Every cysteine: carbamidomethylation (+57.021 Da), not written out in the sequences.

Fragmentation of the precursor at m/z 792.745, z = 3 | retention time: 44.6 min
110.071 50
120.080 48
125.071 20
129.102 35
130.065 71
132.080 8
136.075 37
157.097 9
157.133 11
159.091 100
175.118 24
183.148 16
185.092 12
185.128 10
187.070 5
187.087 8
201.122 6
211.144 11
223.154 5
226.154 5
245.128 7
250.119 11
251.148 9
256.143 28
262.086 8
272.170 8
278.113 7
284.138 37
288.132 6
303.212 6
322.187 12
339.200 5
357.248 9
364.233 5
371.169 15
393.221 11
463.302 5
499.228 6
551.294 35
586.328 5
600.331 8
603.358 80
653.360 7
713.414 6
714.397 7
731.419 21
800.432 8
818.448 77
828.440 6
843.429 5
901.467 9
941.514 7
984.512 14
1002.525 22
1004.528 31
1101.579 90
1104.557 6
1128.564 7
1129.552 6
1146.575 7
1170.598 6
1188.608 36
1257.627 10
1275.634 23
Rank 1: KPLQGEFTTWSPWSQPLAFR
Certainty: 99%
Modifications: none
Calculated monoisotopic mass: 2375.2063 Da
Intensity explained: 70%
Bonds covered: 14 of 19
Protein match: Interleukin-2 receptor subunit beta (IL2RB, P14784)
Protein's organism: Homo sapiens
Precursor neutral mass: 2375.213 Da
Order not shown by the fragments: K1-P2, L3-E6, P16-L17
Explained peaks: {"Imm-F": 120.08, "int(SP-CO)": 157.10, "int(LA-CO)": 157.13, "Imm-W": 159.09, "y1": 175.12, "int(PL-CO)": 183.15, "int(SP)": 185.09, "int(LA)": 185.13, "int(GE)": 187.07, "int(PL)": 211.14, "b2": 226.15, "int(PW-CO)": 256.14, "int(PW)": 284.14, "int(TW)": 288.13, "y2": 322.19, "int(PLQ)": 339.20, "int(WSP)": 371.17, "y3": 393.22, "int(PWSQ)": 499.23, "y9^2": 551.29, "y5-NH3": 586.33, "y5": 603.36, "b6": 653.36, "y6-NH3": 714.40, "y6": 731.42, "b7": 800.43, "y7": 818.45, "b8": 901.47, "b9-H2O": 984.51, "b9": 1002.53, "y8": 1004.53, "y9": 1101.58, "b10-H2O": 1170.60, "b10": 1188.61, "b11-H2O": 1257.63, "b11": 1275.63}

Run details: The sample originates from Homo sapiens. The data were collected using HCD fragmentation.